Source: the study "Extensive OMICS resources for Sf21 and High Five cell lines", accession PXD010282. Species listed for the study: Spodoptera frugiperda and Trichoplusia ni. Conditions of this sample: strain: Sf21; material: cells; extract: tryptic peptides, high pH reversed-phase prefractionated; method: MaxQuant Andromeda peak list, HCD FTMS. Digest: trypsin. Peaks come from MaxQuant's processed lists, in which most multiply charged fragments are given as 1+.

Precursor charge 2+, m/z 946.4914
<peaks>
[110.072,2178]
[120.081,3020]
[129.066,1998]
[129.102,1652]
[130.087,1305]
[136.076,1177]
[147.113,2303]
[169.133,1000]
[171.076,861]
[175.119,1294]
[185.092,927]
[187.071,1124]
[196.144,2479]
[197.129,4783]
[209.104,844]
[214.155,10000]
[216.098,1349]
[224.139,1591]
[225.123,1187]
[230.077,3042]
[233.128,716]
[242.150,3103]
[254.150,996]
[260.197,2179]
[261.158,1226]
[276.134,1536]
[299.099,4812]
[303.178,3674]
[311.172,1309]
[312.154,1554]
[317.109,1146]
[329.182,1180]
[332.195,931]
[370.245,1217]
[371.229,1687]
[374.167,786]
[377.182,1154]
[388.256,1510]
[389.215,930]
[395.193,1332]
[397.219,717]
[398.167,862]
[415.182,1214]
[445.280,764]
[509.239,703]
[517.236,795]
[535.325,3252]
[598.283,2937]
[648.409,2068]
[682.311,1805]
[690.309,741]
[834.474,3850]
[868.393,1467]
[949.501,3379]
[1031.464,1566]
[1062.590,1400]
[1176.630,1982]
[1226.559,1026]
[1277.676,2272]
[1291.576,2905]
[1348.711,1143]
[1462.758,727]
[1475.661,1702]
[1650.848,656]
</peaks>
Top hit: QISTNATNIDGELFQIK, probability 99%
Precursor error: -0.2 ppm
Cleavages seen: 14 of 16
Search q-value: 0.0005
Observed mass: 1890.968 Da
Order not fixed by the main ion series: Q1-I2, G11-E12
What each peak is:
| m/z | ion |
|---|---|
| 214.155 | a2 |
| 834.474 | y7 |
| 949.501 | y8 |
| 535.325 | y4 |
| 242.150 | b2 |
| 120.081 | Imm-F |
| 598.283 | b6-NH3 |
| 147.113 | y1 |
| 1277.676 | y11 |
| 260.197 | y2 |
| 648.409 | y5 |
| 1176.630 | y10 |
| 371.229 | y3-NH3 |
| 129.102 | y1-H2O |
| 224.139 | b2-H2O |
| 312.154 | b3-NH3 |
| 276.134 | internal FQ |
| 388.256 | y3 |
| 1062.590 | y9 |
| 216.098 | internal TN |
| 311.172 | b3-H2O |
| 130.087 | y1-NH3 |
| 370.245 | y3-H2O |
| 415.182 | internal IDGE |
| 225.123 | b2-NH3 |
| 329.182 | b3 |
| 1348.711 | y12 |
| 187.071 | internal GE |
| 1226.559 | b12-H2O |
| 374.167 | internal STNA |
| 1462.758 | y13 |
| 1650.848 | y15 |